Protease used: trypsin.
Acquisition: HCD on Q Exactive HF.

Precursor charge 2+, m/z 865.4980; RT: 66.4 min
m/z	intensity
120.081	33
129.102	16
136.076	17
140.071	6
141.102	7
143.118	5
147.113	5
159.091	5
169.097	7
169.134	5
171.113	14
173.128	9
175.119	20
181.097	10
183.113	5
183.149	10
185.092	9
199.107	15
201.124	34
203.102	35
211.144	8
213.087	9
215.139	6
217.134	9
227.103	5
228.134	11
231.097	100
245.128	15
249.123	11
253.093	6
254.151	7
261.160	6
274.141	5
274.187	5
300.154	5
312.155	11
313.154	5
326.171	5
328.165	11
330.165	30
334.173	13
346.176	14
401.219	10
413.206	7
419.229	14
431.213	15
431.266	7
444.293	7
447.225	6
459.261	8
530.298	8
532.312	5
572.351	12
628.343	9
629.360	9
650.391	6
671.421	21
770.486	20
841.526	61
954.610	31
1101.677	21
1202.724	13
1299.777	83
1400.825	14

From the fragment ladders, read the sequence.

In neutral form, the 2+ precursor at m/z 865.4980 has a mass of 1728.981 Da.

Beginning at water plus a proton (19.018), read the y ions from the C-terminus:
y1 175.119: +156.101 = R
y2 274.187: +99.068 = V
y4 444.293: +170.106 = a gap, perhaps A + V, or G + L/I
y5 572.351: +128.058 = Q
y6 671.421: +99.070 = V
y7 770.486: +99.065 = V
y8 841.526: +71.040 = A
y9 954.610: +113.084 = L/I
y10 1101.677: +147.067 = F
y11 1202.724: +101.047 = T
y12 1299.777: +97.053 = P
y13 1400.825: +101.048 = T
Gap between the last y ion and the whole peptide (MH+): 329.16 = a gap (residues unknown)

The b-ion series, read from the N-terminus, with a start of 1.007 (one proton):
b2 231.097: +230.090 = a gap, perhaps E + T, or M + V
b3 330.165: +99.068 = V
b4 431.213: +101.048 = T

The steps fix [230.090]VTPTFLAVVQ[170.106]VR, where a mass stands for residues that they leave open. L is written for L/I.

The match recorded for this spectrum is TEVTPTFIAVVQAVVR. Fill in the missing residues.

Gap 230.090 -> TE (230.090)
Gap 170.106 -> AV (170.106)
Its calculated mass is 1728.977 Da, and the precursor gives 1728.981.

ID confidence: confident, 99%
Fragment matches: y1 = 175.119 | y2 = 274.187 | y4 = 444.293 | y5 = 572.351 | y6 = 671.421 | y7 = 770.486 | y8 = 841.526 | y9 = 954.610 | y10 = 1101.677 | y11 = 1202.724 | y12 = 1299.777 | y12²⁺ = 650.391 | y13 = 1400.825 | b2 = 231.097 | b3 = 330.165 | b4 = 431.213 | b2-H2O = 213.087 | b3-H2O = 312.155 | b4-H2O = 413.206 | a2 = 203.102 | AV-CO internal = 143.118 | AV internal = 171.113 | VT-CO internal = 173.128 | TP-H2O internal = 181.097 | VT-H2O internal = 183.113 | TP internal = 199.107 | VT internal = 201.124 | VQ internal = 228.134 | TF internal = 249.123 | FI internal = 261.160 | TPT internal = 300.154 | PTF-H2O internal = 328.165 | PTF internal = 346.176 | FIAV internal = 431.266 | TPTF internal = 447.225 | PTFI internal = 459.261 | PTFIA internal = 530.298 | immonium F = 120.081